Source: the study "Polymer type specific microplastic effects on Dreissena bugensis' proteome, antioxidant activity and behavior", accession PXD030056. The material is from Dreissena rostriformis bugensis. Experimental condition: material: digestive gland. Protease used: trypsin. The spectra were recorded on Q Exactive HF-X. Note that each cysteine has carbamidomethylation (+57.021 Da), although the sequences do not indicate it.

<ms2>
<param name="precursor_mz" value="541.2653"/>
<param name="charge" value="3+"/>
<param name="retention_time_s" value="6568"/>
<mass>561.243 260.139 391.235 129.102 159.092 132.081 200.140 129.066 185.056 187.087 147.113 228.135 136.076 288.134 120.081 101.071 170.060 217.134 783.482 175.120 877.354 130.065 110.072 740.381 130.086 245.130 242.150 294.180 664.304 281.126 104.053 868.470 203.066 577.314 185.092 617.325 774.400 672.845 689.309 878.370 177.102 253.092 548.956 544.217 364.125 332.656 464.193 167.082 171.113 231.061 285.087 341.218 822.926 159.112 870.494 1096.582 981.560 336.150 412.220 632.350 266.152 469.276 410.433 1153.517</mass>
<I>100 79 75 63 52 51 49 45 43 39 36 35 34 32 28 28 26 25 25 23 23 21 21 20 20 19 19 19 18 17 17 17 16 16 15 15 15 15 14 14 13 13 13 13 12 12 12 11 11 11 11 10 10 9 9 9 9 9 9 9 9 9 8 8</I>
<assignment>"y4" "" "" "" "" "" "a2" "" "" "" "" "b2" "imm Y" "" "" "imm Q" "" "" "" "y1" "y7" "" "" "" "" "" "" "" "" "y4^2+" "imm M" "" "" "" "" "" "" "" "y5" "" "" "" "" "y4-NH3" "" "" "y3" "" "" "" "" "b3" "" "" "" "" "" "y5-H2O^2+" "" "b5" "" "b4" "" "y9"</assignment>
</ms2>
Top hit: NIIQYLGMQPCER, probability 0.99
Modifications: only the fixed ones
Formula: C69H112N20O21S2
Intensity explained: 28%
Bond coverage: 9 of 12
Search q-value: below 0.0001
From protein: Coatomer subunit gamma (DPMN_129937, A0A9D4JYQ5)
Position in protein: 756-768
Order taken from the database: N1-I2, G7-M8, C11-E12
Probably mixed in: TWDDPSVQHDIKYWPFK (4+), giving y1 147.113, b2 288.134, y2 294.180, y3 391.235, y4 577.314, y5 740.381, y6 868.470, y7 981.560, y8 1096.582